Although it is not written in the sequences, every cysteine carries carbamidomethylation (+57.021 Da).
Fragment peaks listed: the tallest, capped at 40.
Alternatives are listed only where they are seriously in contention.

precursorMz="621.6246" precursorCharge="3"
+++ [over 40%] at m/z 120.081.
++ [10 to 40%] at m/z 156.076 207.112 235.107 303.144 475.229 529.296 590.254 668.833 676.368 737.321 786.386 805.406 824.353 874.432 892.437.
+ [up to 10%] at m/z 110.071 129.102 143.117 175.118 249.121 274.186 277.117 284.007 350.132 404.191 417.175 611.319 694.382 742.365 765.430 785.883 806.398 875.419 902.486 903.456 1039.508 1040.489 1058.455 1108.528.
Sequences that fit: {"KVATEFESFSFDATFH": "99%"}
PTMs: none | Elemental formula: C87H119N19O27 | Backbone bonds with an ion: 11 of 15 | Source protein: Caspase-3 (CASP3, P42574) | Position in protein: 242-257 | Species: Homo sapiens | Observed mass: 1861.852 Da | Residues whose order the peaks leave open: K1-E5
Assigned peaks:
| m/z | ion |
|---|---|
| 110.071 | H immonium |
| 120.081 | F immonium |
| 156.076 | y1 |
| 207.112 | internal-SF-CO |
| 235.107 | internal-SF |
| 249.121 | internal-TF |
| 277.117 | internal-EF |
| 303.144 | y2 |
| 350.132 | internal-SFD |
| 404.191 | y3 |
| 475.229 | y4 |
| 529.296 | b5 |
| 590.254 | y5 |
| 676.368 | b6 |
| 737.321 | y6 |
| 805.406 | b7 |
| 824.353 | y7 |
| 874.432 | b8-H2O |
| 875.419 | b8-NH3 |
| 892.437 | b8 |
| 1039.508 | b9 |
| 1058.455 | y9 |
| 1108.528 | b10-H2O |

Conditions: Source organism: Homo sapiens. Fragmentation used: HCD.